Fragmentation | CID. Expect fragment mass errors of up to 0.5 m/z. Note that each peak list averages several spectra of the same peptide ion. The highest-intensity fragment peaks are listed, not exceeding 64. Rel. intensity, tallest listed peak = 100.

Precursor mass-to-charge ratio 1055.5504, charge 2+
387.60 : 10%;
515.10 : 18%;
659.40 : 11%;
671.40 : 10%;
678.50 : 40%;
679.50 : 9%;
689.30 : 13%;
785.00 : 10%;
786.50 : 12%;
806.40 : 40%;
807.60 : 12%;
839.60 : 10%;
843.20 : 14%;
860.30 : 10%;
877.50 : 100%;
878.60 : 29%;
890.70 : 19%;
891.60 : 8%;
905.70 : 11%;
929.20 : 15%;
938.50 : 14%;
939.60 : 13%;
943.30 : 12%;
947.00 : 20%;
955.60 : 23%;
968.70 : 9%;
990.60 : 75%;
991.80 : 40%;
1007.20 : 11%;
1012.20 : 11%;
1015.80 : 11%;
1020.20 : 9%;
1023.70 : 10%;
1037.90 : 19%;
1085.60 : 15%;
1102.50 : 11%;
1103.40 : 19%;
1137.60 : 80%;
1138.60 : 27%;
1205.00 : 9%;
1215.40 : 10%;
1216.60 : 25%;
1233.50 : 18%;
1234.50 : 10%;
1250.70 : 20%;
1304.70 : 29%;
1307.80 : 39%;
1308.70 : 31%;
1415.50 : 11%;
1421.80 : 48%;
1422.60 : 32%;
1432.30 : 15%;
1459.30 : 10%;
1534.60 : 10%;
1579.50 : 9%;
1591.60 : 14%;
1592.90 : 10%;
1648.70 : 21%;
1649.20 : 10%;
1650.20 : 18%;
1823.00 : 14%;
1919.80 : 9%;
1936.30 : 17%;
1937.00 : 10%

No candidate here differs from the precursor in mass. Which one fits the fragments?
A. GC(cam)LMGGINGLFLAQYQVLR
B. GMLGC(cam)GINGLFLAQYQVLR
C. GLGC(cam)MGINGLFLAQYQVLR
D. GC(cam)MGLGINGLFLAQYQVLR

Answer: A
b and y ions that find a matching peak: 22 for A, 19 for B, 19 for C and 20 for D.

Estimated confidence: high
Peaks accounted for:
y7	877.50
y9	1137.60
y8	990.60
y12	1421.80
y5	678.50
y6	806.40
y11	1307.80
y11 M+1	1308.70
y7 M+1	878.60
b13	1304.70
y9 M+1	1138.60
b12-NH3	1216.60
b10-H2O	955.60
y15	1648.70
y17++	947.00
y10	1250.70
y16++	890.70
b11-NH3	1103.40
b12	1233.50
y4	515.10
b17	1823.00
b7	689.30
y6 M+1	807.60
b8-NH3	786.50
b11-H2O	1102.50
b9	860.30
b7-H2O	671.40
b12 M+1	1234.50
y5 M+1	679.50